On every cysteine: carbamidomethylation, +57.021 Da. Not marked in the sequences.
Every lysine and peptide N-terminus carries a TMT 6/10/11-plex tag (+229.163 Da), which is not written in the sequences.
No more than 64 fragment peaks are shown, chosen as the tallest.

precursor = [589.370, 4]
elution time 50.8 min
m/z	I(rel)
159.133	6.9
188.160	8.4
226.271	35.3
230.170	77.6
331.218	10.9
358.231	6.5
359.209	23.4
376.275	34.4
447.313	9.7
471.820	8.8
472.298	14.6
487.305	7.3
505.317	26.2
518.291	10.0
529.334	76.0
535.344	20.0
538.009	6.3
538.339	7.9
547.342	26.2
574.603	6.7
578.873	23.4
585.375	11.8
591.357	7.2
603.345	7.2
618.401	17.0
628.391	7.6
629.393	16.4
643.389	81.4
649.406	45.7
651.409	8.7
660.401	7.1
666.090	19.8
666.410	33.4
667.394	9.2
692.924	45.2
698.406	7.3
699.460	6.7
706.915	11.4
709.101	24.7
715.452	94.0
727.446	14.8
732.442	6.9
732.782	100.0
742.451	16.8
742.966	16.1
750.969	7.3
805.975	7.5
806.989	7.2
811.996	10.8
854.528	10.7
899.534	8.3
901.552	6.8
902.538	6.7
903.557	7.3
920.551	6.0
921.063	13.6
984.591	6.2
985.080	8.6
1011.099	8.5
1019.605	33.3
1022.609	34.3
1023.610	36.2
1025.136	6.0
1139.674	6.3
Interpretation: ELLKDVEVVRPLEK
Estimated confidence: confident
Calculated mass: 2353.4553 Da; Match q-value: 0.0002; Measured neutral mass: 2353.451 Da
Annotated peaks:
m/z 376.275: y1 +K
m/z 505.317: y2 +E
m/z 618.401: y3 +L
m/z 715.452: y4 +P
m/z 358.231: y4++
m/z 535.344: y7++ +VVR
m/z 649.406: y9++ +VE
m/z 706.915: y10++ +D
m/z 628.391: y12+++ +LK
m/z 666.090: y13+++ +L
m/z 359.209: b1 +E
m/z 472.298: b2 +L
m/z 585.375: b3 +L
m/z 471.820: b4++ +K
m/z 529.334: b5++ +D
m/z 578.873: b6++ +V
m/z 643.389: b7++ +E
m/z 692.924: b8++ +V
m/z 742.451: b9++ +V
m/z 547.342: b10+++ +R
m/z 660.401: b13+++ +PLE
m/z 487.305: y2-H2O
m/z 854.528: y5-NH3
m/z 591.357: y8-NH3++
m/z 698.406: y10-NH3++
m/z 811.996: b10-NH3++
m/z 331.218: a1
m/z 699.460: int LLKD
m/z 230.170: tag ion

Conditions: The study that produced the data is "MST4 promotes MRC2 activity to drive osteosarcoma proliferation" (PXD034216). The sample comes from Homo sapiens. Recorded for this sample: strain: SaOS-2; material: osteosarcoma cells; tmt mix: MST4 overexpression and empty vector control, three replicates each. Digestion was done with trypsin. Instrument and fragmentation method: Orbitrap Fusion, HCD.